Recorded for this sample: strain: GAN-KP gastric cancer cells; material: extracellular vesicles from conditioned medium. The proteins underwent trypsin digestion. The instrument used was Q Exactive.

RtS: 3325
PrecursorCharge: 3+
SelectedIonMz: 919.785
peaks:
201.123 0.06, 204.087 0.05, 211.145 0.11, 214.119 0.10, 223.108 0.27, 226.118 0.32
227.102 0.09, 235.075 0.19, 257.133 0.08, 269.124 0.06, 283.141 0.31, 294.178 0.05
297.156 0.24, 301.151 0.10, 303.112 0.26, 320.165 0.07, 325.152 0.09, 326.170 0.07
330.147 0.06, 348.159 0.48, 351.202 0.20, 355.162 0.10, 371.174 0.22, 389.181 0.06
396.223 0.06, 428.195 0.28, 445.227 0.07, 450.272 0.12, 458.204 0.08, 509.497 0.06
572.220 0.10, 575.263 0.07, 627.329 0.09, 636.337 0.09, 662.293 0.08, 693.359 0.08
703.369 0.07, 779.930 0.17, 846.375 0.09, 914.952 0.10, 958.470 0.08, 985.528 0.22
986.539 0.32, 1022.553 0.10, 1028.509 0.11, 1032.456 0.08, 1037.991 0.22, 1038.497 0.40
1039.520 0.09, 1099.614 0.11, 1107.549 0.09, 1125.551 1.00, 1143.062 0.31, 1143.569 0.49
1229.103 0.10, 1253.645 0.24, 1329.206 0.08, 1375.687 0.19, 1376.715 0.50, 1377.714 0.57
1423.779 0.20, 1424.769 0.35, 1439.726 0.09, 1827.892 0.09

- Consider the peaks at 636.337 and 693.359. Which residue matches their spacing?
  Subtraction gives 57.022, which matches the residue mass of glycine (G) (57.021).

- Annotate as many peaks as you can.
  294.178	y2
351.202	y3
450.272	y4
636.337	y6
693.359	y7
1028.509	y10
1125.551	y11
1253.645	y12
627.329	y12^2+
1439.726	y13
1827.892	y16
1037.991	y18^2+
1143.062	y20^2+
1107.549	y11-H2O
269.124	internal-GNP
303.112	internal-MGN
371.174	internal-PIC[+57.0215]
389.181	internal-PQY
458.204	internal-PIC[+57.0215]S
575.263	internal-PQYW
1038.497	y18^2+ M+1
1143.569	y20^2+ M+1

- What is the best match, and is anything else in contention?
  GLMGNPIC[+57.0215]SPQYWKPSTFGGEVGFK
Confidence: 99%

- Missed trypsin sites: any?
  There are none.

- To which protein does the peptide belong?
  Prostaglandin G/H synthase 2 (Ptgs2, Q05769), residues 519 to 543.